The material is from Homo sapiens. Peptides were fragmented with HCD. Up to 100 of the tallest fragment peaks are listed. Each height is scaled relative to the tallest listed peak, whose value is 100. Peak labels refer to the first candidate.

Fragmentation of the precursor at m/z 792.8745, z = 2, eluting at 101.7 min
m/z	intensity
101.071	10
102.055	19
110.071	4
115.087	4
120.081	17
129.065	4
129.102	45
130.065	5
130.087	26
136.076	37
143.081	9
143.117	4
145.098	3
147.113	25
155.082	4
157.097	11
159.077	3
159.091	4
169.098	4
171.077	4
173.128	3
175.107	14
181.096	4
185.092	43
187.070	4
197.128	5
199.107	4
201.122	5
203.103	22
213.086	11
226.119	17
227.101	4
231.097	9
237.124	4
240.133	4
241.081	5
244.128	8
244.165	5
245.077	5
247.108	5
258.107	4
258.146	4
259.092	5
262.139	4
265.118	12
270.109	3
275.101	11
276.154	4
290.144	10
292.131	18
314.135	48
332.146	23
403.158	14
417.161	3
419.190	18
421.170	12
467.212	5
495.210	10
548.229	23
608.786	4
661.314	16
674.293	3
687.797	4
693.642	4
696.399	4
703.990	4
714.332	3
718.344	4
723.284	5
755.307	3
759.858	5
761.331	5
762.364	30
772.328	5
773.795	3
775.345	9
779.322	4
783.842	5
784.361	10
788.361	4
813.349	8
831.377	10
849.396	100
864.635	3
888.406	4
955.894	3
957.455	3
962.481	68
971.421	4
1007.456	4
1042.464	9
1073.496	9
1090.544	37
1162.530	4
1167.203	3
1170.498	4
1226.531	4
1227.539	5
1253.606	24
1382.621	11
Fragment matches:
  101.071 imm(Q)
  102.055 imm(E)
  136.076 imm(Y)
  173.128 internal LS-CO
  175.107 a2
  185.092 b2-H2O
  201.122 internal LS
  203.103 b2
  213.086 internal TE-H2O
  231.097 internal TE
  241.081 internal EE-H2O
  259.092 internal EE
  290.144 y2
  292.131 internal YQ
  314.135 b3-H2O
  332.146 b3
  419.190 y3
  421.170 internal EYQ
  467.212 a4
  495.210 b4
  548.229 y4
  661.314 y5
  718.344 b6-H2O
  762.364 y6
  784.361 precursor-NH3^2
  831.377 y7-H2O
  849.396 y7
  962.481 y8
  1090.544 y9
  1253.606 y10
Putative peptide: TTEYQLSTLEERD [very strong, 99%]
PTMs: none; Theoretical neutral mass: 1583.7315 Da; Protein match: Keratin, type I cytoskeletal 20 (KRT20, P35900); Residues: 381-393; Observed mass: 1583.734 Da; Order taken from the database: R12-D13